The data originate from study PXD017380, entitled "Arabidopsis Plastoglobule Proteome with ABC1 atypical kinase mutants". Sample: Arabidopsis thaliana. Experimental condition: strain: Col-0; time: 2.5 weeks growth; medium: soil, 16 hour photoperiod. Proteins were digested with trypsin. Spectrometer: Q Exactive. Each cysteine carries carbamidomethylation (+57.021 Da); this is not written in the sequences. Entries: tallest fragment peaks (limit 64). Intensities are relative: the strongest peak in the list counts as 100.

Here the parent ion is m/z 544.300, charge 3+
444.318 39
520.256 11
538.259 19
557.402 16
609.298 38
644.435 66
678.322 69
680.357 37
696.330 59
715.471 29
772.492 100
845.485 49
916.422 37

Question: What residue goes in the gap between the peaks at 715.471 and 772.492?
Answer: Taking the difference yields 57.021, in agreement with glycine (G), residue mass 57.021.

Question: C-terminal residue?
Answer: Lysine, written K.

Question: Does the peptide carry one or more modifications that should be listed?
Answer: None.

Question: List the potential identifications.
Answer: AVHTEASYGASLLALK
Assignment confidence: very high

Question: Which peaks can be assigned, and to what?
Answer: 444.318 is y4, 520.256 is b5-18, 538.259 is b5, 557.402 is y5, 609.298 is b6, 644.435 is y6, 678.322 is b7-18, 696.330 is b7, 715.471 is y7, 772.492 is y8, 916.422 is b9